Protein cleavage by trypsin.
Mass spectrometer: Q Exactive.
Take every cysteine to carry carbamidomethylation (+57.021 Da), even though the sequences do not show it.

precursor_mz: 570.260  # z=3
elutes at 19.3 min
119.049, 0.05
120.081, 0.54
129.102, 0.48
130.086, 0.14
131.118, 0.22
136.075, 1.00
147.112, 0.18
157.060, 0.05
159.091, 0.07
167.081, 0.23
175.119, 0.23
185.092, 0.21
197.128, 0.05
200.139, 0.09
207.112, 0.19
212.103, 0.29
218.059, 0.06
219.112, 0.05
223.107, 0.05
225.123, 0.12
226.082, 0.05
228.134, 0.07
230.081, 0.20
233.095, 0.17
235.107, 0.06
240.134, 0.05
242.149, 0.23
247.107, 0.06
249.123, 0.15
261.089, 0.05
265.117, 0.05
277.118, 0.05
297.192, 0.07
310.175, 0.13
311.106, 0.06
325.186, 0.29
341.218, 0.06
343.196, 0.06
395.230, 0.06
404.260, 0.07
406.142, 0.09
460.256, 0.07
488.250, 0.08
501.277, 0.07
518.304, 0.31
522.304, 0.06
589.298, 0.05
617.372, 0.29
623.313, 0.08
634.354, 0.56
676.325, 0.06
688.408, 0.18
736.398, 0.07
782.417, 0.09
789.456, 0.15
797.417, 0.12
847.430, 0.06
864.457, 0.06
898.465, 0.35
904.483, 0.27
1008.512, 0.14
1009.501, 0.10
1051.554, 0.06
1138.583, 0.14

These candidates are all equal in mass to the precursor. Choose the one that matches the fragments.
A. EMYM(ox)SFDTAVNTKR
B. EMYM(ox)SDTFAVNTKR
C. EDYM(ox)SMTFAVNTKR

EMYM(ox)SFDTAVNTKR, labeled A. b and y ions that find a matching peak: 11 for A, 8 for B and 5 for C.

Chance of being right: 99%
Peak labels: 120.081 = immonium F, 136.075 = immonium Y, 175.119 = y1+, 233.095 = a2+, 261.089 = b2+, 395.230 = y7++, 404.260 = y3+, 406.142 = b3-H2O+, 501.277 = y4-NH3+, 518.304 = y4+, 617.372 = y5+, 688.408 = y6+, 789.456 = y7+, 904.483 = y8+, 1051.554 = y9+, 1138.583 = y10+
Likely also present: IQTYPNIYK (2+, m/z 570.31): 147.112 = y1+, 242.149 = b2+, 310.175 = y2+, 343.196 = b3+, 634.354 = y5+, 797.417 = y6+, 898.465 = y7+